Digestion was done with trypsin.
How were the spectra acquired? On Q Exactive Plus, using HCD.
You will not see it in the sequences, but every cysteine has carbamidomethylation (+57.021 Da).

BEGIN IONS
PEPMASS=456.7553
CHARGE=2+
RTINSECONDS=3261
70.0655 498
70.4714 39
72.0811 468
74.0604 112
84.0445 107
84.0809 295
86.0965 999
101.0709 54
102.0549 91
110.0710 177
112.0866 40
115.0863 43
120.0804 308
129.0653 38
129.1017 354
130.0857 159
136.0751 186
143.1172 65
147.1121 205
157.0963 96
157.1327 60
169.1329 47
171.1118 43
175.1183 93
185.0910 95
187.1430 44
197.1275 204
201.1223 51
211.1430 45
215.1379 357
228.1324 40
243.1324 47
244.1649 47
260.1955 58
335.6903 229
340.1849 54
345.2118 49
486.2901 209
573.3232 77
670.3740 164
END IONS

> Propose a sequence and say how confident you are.
ELPSPLEK (near certain)

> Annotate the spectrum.
L/I immonium 86.10
P immonium 70.07
a2 215.14
y1-H2O 129.10
K-NH3 immonium 84.08
y6^2 335.69
y4 486.29
y1 147.11
y6 670.37
y1-NH3 130.09
E-H2O immonium 84.04
internal PS-CO 157.10
internal PS 185.09
a1 102.05
y5 573.32
b3 340.18
b2 243.13
internal LP 211.14

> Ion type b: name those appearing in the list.
b2 and b3.

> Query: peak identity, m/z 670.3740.
m/z 670.3740 = y6; the last 6 residues (PSPLEK), charge 1+.